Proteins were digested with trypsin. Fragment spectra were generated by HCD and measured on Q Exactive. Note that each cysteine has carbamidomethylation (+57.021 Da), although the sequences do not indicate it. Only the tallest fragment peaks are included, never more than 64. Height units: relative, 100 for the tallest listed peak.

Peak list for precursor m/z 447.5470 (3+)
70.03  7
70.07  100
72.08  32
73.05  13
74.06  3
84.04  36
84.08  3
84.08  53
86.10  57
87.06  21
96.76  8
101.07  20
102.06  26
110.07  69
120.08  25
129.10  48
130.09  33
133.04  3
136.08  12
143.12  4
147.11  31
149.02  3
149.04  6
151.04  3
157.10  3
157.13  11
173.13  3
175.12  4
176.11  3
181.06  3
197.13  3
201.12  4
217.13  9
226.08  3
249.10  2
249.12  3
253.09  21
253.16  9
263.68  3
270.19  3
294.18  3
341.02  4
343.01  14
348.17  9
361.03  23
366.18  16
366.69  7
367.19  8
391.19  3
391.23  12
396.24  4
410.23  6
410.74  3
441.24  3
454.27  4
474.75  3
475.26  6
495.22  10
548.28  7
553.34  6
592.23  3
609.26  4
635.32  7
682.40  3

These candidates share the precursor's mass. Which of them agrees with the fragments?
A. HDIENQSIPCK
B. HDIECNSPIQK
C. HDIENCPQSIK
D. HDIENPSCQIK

Option: D; peptide: HDIENPSCQIK.

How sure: near certain
Annotation: 70.07: P immonium, 74.06: y1^2, 84.04: E-H2O immonium, 84.08: K-NH3 immonium, 86.10: L/I immonium, 87.06: N immonium, 101.07: Q immonium, 102.06: E immonium, 110.07: H immonium, 129.10: y1-H2O, 130.09: y1-NH3, 133.04: C(cam) immonium, 147.11: y1, 253.09: b2, 348.17: b3-H2O, 366.18: b3, 366.69: y6^2, 495.22: b4, 548.28: y4, 592.23: b5-NH3, 609.26: b5, 635.32: y5